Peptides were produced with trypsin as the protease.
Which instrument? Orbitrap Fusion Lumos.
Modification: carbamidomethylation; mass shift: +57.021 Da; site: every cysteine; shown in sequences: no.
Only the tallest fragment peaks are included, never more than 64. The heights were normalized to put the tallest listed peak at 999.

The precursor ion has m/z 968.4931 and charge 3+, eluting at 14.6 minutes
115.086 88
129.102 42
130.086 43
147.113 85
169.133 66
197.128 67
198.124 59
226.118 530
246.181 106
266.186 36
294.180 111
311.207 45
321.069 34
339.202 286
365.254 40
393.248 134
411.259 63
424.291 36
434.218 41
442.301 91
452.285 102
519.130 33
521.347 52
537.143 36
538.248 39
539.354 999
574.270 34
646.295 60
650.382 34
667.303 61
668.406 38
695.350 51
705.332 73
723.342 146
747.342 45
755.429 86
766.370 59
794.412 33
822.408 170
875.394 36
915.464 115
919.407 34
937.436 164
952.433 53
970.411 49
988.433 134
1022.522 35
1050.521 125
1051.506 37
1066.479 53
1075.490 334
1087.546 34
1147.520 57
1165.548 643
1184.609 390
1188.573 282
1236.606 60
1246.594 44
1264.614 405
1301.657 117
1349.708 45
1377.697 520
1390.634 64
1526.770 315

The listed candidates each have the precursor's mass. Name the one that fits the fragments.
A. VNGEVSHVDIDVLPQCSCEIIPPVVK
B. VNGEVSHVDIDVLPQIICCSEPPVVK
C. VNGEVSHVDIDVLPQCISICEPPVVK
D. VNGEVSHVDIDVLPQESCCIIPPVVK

B, namely VNGEVSHVDIDVLPQIICCSEPPVVK. Per candidate, the matched b and y ions number 13 for A, 18 for B, 14 for C and 13 for D.

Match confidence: 0.99
Assigned peaks:
* 129.102 = y1-H2O
* 130.086 = y1-NH3
* 147.113 = y1
* 169.133 = PV-CO internal
* 197.128 = PV internal
* 198.124 = PQ-CO internal
* 226.118 = PQ internal
* 246.181 = y2
* 294.180 = PPV internal
* 321.069 = CC internal
* 339.202 = LPQ internal
* 393.248 = PPVV internal
* 424.291 = y4-H2O
* 442.301 = y4
* 452.285 = LPQI internal
* 537.143 = CCSE internal
* 538.248 = y9^2
* 539.354 = y5
* 574.270 = b11-H2O^2
* 650.382 = y6-H2O
* 695.350 = a7
* 705.332 = b7-H2O
* 723.342 = b7
* 755.429 = y7
* 794.412 = a8
* 822.408 = b8
* 915.464 = y8
* 937.436 = b9
* 1022.522 = a10
* 1050.521 = b10
* 1075.490 = y9
* 1165.548 = b11
* 1188.573 = y10
* 1246.594 = b12-H2O
* 1264.614 = b12
* 1301.657 = y11
* 1349.708 = a13
* 1377.697 = b13
* 1526.770 = y13